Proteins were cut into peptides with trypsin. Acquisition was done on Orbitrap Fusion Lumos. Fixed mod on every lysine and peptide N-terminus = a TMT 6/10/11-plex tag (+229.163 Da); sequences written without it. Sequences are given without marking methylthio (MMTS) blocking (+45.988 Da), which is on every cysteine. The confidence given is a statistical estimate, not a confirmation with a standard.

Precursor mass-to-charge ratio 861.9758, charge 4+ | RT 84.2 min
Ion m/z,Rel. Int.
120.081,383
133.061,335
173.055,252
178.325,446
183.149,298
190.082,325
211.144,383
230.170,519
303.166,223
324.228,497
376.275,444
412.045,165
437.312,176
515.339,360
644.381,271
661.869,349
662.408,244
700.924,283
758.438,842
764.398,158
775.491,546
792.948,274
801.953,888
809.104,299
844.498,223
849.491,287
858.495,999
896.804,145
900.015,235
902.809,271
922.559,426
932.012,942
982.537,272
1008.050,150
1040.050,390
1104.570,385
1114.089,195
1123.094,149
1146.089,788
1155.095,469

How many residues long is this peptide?
A total of 27 residues.

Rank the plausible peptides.
LLESKEELDSLM[Oxidation]TDETIANVPILILGN
Chance of being right: 99%
Other possibilities: none close

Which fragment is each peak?
y1+ 133.061 | y2+ 190.082 | y3+ 303.166 | b5++ 515.339 | b7++ 644.381 | b8++ 700.924 | b9++ 758.438 | b10++ 801.953 | b11++ 858.495 | b12++ 932.012 | b13++ 982.537 | b14++ 1040.050 | b15++ 1104.570 | b16++ 1155.095 | y2-NH3+ 173.055 | b10-H2O++ 792.948 | b11-H2O++ 849.491 | b16-H2O++ 1146.089 | int(PI-CO) 183.149 | int(PI) 211.144 | int(PIL) 324.228 | int(PILI) 437.312 | intact tag 230.170

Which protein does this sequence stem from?
Small COPII coat GTPase SAR1B (Sar1b, Q9CQC9), residues 108 to 134.

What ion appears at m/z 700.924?
The signal at m/z 700.924 corresponds to b8++, namely the first 8 residues (LLESKEEL), charge 2+.

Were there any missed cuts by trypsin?
1, after K5.